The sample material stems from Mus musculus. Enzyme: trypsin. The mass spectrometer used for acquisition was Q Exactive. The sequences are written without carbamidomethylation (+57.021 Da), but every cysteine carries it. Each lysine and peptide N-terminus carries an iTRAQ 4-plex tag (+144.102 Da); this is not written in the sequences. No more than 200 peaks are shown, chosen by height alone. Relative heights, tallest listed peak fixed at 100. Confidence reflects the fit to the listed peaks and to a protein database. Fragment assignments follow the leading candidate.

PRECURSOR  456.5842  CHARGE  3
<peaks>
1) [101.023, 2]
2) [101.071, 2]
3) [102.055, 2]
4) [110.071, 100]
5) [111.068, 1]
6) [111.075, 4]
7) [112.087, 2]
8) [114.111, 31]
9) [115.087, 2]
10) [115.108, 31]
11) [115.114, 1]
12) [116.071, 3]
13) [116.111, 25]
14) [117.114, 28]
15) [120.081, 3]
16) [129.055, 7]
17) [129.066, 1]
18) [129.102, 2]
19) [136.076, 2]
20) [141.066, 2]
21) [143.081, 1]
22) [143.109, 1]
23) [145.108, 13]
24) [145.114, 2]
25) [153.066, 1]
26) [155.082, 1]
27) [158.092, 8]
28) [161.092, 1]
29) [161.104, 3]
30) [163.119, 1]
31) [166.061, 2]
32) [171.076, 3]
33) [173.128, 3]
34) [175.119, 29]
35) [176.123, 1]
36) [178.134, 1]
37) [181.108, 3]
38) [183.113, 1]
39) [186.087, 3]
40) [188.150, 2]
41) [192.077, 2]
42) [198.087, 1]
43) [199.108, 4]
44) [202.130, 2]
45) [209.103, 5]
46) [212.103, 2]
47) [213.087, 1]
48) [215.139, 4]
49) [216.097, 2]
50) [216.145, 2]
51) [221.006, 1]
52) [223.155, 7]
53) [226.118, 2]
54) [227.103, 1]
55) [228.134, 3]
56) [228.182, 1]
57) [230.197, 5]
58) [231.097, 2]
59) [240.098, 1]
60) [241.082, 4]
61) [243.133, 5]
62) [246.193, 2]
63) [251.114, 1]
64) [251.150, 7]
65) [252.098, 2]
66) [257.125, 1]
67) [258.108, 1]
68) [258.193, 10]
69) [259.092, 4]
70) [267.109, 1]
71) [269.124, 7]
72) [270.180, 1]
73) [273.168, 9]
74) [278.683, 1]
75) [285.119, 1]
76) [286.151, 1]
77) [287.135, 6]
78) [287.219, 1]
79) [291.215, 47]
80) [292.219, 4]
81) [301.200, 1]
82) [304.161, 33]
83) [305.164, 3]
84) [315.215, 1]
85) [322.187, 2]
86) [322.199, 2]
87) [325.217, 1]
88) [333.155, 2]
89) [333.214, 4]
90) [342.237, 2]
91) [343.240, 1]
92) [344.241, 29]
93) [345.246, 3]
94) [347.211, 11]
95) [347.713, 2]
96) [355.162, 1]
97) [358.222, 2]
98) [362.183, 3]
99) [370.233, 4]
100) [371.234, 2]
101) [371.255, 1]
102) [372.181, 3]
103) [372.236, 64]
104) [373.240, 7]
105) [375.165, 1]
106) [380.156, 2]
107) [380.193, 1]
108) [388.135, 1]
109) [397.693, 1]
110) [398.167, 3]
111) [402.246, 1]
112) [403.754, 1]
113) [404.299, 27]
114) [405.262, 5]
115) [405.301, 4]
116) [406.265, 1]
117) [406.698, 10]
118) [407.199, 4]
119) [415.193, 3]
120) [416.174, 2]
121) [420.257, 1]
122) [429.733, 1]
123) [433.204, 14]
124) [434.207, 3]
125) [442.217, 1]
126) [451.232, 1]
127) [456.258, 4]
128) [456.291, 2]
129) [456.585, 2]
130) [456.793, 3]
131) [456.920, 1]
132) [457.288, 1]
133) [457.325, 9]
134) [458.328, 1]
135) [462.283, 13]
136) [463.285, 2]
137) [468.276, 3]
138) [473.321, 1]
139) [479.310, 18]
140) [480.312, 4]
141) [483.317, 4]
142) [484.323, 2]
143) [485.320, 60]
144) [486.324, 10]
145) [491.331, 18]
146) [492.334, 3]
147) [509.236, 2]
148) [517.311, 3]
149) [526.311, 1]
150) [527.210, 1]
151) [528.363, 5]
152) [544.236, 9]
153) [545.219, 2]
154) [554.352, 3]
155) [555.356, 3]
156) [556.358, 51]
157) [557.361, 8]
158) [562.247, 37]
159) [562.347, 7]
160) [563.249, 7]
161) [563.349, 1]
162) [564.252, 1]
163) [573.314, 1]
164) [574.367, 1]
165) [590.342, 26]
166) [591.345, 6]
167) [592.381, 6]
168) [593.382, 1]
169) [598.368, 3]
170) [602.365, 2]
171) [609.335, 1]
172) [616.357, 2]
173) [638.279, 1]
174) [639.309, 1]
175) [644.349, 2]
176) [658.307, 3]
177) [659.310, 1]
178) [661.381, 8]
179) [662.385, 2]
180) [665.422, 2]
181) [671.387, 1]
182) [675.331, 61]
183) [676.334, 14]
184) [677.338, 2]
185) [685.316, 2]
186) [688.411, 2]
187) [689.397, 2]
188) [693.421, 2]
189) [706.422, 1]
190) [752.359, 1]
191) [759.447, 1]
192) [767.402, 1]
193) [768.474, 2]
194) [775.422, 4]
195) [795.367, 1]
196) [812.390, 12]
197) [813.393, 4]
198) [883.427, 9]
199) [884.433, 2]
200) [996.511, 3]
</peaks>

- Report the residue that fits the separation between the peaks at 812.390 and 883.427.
  The separation is 71.037, consistent with alanine (A) at residue mass 71.037.

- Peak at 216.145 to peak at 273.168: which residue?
  Observed 57.023, residue mass 57.021, matched to glycine (G).

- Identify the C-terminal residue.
  Arginine, symbol R.

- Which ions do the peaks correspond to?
  175.119 = y1+, 304.161 = y2+, 433.204 = y3+, 562.247 = y4+, 675.331 = y5+, 812.390 = y6+, 406.698 = y6++, 883.427 = y7+, 442.217 = y7++, 996.511 = y8+, 216.145 = b1+, 273.168 = b2+, 372.236 = b3+, 485.320 = b4+, 556.358 = b5+, 693.421 = b6+, 347.211 = b6++, 403.754 = b7++, 468.276 = b8++, 158.092 = y1-NH3+, 286.151 = y2-H2O+, 287.135 = y2-NH3+, 415.193 = y3-H2O+, 416.174 = y3-NH3+, 544.236 = y4-H2O+, 545.219 = y4-NH3+, 658.307 = y5-NH3+, 795.367 = y6-NH3+, 397.693 = y6-H2O++, 188.150 = a1+, 344.241 = a3+, 457.325 = a4+, 528.363 = a5+, 665.422 = a6+, 456.585 = prec+++, 181.108 = int. AH-CO, 209.103 = int. AH, 215.139 = int. LE-CO, 223.155 = int. HL-CO, 231.097 = int. EE-CO, 241.082 = int. EE-H2O, 243.133 = int. LE, 251.150 = int. HL, 259.092 = int. EE, 270.180 = int. GVL, 322.187 = int. LAH, 362.183 = int. HLE-H2O, 380.193 = int. HLE, 388.135 = int. EEE, 451.232 = int. AHLE, 509.236 = int. HLEE, 102.055 = E immonium, 110.071 = H immonium, 112.087 = R-NH3 immonium, 145.108 = whole tag, 114.111 = reporter ion, 115.108 = reporter ion, 115.114 = reporter ion, 116.111 = reporter ion, 117.114 = reporter ion, 111.075 = H immonium isotope, 176.123 = y1+ isotope, 305.164 = y2+ isotope, 345.246 = a3+ isotope, 347.713 = b6++ isotope, 373.240 = b3+ isotope, 407.199 = y6++ isotope, 434.207 = y3+ isotope, 456.920 = prec+++ isotope, 458.328 = a4+ isotope, 486.324 = b4+ isotope, 557.361 = b5+ isotope, 563.249 = y4+ isotope, 564.252 = y4+ 2nd isotope, 659.310 = y5-NH3+ isotope, 676.334 = y5+ isotope, 677.338 = y5+ 2nd isotope, 813.393 = y6+ isotope, 884.433 = y7+ isotope

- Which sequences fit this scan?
  AGVLAHLEEER (99%)

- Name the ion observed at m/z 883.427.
  The signal at m/z 883.427 corresponds to y7+, namely the last 7 residues (AHLEEER), charge 1+.

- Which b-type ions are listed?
  b1, b2, b3, b4, b5, b6, b7 and b8.

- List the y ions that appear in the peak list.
  y1, y2, y3, y4, y5, y6, y7 and y8.

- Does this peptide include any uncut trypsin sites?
  No, none.